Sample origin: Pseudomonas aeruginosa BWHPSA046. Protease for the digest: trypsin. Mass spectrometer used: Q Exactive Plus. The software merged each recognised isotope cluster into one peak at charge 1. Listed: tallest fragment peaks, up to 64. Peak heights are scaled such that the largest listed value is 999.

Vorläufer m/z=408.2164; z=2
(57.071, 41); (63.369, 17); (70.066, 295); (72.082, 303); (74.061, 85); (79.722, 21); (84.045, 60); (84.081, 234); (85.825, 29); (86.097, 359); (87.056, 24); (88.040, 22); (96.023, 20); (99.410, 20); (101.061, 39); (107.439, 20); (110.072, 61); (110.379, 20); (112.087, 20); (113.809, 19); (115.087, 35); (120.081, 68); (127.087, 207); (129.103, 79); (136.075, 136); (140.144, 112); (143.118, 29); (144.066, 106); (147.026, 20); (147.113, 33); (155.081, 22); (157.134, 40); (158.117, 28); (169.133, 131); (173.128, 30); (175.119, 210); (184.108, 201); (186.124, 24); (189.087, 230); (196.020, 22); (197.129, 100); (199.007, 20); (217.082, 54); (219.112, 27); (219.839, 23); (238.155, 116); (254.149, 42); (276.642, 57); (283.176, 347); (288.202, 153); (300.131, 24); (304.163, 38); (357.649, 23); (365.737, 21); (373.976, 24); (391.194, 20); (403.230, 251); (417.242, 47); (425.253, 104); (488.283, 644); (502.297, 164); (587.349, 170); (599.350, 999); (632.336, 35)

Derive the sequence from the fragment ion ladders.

Given a precursor m/z of 408.2164 and a charge of 2+, the neutral mass equals 814.418 Da.

y series, C-terminal residue first, counted from water plus a proton (19.018):
y1 175.119: +156.101 = R
y2 304.163: +129.044 = E
y3 403.230: +99.067 = V
y4 502.297: +99.067 = V
y5 599.350: +97.053 = P
Between the last y ion and the whole peptide (MH+): 216.08 = perhaps D + T, or E + S (order unknown)

Reading, N- to C-terminus: <gap 216.08>PVVER (unresolved stretches are given as masses).

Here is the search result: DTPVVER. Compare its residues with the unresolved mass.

DT accounts for the 216.08 gap (calc. 216.075).
Whole peptide: calculated 814.418 Da, measured 814.418.

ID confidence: 90%
What each peak is: 599.350 y5 | 72.082 V immonium | 70.066 P immonium | 403.230 y3 | 189.087 a2 | 175.119 y1 | 502.297 y4 | 74.061 T immonium | 84.045 E-H2O immonium | 217.082 b2 | 304.163 y2 | 88.040 a1 | 112.087 R-NH3 immonium